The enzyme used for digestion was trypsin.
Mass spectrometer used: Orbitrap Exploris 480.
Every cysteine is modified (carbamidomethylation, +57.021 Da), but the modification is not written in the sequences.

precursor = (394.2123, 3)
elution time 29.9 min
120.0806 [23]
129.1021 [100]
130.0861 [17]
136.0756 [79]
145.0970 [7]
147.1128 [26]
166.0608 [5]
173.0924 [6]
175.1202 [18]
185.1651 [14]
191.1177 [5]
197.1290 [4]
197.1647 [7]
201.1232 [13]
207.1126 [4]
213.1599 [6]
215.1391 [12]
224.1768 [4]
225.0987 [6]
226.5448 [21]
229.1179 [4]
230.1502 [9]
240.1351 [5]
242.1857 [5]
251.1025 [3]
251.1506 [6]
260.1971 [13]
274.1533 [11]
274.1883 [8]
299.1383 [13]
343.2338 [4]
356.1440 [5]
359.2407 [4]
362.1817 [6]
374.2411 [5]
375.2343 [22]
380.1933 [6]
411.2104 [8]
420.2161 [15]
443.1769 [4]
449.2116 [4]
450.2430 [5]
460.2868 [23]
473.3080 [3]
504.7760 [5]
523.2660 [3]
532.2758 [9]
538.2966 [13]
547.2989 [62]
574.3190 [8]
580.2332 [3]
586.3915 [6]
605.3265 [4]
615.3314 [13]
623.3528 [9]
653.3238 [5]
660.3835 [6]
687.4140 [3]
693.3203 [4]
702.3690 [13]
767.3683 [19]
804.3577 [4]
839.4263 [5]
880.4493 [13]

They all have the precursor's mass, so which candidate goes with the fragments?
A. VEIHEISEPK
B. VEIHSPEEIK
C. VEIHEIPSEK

Choose B, VEIHSPEEIK. Matching the b and y ions to the spectrum gives 6 for A, 8 for B and 6 for C.

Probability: 0.99
What each peak is:
129.1021 → y1-H2O
130.0861 → y1-NH3
147.1128 → y1
201.1232 → a2
229.1179 → b2
240.1351 → b4²⁺
242.1857 → y2-H2O
260.1971 → y2
411.2104 → y7-H2O²⁺
420.2161 → y7²⁺
532.2758 → y9-H2O²⁺
615.3314 → y5
702.3690 → y6
839.4263 → y7